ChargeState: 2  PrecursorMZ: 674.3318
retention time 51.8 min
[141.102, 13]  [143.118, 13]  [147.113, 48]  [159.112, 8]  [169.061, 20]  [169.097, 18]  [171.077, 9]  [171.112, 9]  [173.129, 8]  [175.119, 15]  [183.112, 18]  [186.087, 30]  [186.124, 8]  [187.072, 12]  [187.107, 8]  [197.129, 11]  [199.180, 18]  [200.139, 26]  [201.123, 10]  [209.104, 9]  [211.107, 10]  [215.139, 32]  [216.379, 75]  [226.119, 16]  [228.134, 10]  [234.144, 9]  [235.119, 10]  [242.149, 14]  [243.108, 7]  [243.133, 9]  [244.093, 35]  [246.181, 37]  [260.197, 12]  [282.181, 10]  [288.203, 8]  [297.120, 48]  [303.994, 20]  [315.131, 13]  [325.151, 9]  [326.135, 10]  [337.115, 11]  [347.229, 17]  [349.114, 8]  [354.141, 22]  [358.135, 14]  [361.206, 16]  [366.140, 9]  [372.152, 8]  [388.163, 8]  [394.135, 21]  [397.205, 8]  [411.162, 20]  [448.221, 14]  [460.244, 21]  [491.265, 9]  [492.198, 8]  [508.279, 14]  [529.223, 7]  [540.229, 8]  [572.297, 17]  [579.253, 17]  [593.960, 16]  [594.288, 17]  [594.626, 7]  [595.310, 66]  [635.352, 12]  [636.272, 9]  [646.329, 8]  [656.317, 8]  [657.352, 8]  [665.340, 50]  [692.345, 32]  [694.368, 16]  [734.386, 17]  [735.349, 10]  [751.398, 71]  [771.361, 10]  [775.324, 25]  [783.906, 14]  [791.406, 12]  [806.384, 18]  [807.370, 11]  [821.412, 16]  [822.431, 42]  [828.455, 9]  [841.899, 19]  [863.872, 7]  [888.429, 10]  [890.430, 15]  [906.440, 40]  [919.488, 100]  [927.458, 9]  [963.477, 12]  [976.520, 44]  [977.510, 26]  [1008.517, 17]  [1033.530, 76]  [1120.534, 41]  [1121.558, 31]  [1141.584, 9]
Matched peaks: 919.488 is y9; 1033.530 is y11; 751.398 is y7; 595.310 is y5; 297.120 is b3-H2O; 147.113 is y1; 976.520 is y10; 822.431 is y8; 246.181 is y2; 354.141 is b4-H2O; 460.244 is y9^2; 169.061 is b2-H2O; 411.162 is b5-H2O; 579.253 is b7-H2O; 572.297 is y12-H2O^2; 361.206 is y3; 694.368 is y6; 226.119 is internal GPA; 508.279 is y4; 315.131 is b3; 187.072 is b2; 735.349 is b9-H2O; 636.272 is b8-H2O; 372.152 is b4; 243.108 is internal GQG
Possible peptides:
1) EGQGGPAGVSFDVK | firm, 99%
Modifications: none | Chemical formula: C58H90N16O21 | Calculated monoisotopic mass: 1346.6466 Da | Source protein: Synemin (SYNM, E1BIS6)
Further peaks fit a co-eluting peptide: QVDVDVSEELSK (2+), giving 228.134 is b2; 234.144 is y2; 347.229 is y3; 692.345 is y6; 906.440 is y8; 1120.534 is y10

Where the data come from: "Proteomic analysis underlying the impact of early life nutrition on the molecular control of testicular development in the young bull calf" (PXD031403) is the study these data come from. The biological material was derived from Bos taurus. For digestion, trypsin was used. Instrument = Q Exactive; fragmentation = HCD.